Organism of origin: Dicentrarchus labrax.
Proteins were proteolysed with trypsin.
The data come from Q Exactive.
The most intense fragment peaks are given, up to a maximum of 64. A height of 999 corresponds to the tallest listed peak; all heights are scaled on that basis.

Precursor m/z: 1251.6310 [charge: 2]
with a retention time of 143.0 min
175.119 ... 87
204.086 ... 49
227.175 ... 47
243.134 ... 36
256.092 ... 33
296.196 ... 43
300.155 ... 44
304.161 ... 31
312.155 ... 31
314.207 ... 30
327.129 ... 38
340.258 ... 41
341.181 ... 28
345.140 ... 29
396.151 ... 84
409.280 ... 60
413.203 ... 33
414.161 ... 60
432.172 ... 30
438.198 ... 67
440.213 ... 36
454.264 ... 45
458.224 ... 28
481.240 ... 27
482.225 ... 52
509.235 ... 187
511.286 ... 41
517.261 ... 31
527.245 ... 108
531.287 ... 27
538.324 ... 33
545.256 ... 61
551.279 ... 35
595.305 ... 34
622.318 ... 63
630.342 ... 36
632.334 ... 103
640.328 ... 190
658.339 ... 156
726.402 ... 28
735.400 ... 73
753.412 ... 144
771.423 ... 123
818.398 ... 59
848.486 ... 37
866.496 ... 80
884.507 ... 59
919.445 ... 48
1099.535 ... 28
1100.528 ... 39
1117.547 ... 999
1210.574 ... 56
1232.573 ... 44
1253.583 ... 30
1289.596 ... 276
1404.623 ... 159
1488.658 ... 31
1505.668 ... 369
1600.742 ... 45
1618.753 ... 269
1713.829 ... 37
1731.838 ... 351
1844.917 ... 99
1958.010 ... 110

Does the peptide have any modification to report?
Modifications to report: none.

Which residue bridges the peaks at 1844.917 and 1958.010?
The gap comes to 113.093. The residue that fits is leucine or isoleucine (L/I), residue mass 113.084.

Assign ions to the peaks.
175.12 y1, 304.16 y2, 531.29 y4, 632.33 y5, 818.40 y7, 919.45 y8, 1117.55 y10, 1232.57 y11, 1289.60 y12, 1404.62 y13, 1505.67 y14, 1618.75 y15, 1731.84 y16, 1844.92 y17, 1958.01 y18, 345.14 b4, 432.17 b5, 545.26 b6, 658.34 b7, 771.42 b8, 884.51 b9, 1099.54 y10-H2O, 1100.53 y10-NH3, 1600.74 y15-H2O, 1713.83 y16-H2O, 256.09 b3-H2O, 327.13 b4-H2O, 414.16 b5-H2O, 527.25 b6-H2O, 640.33 b7-H2O, 753.41 b8-H2O, 866.50 b9-H2O, 517.26 a6, 630.34 a7, 227.18 internal IL, 243.13 internal LE, 296.20 internal SIL-H2O, 300.16 internal PTT, 314.21 internal SIL, 340.26 internal ILI, 458.22 internal ETNL

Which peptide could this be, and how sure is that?
EGSASILILLTDGDPTTGETNLER - 99%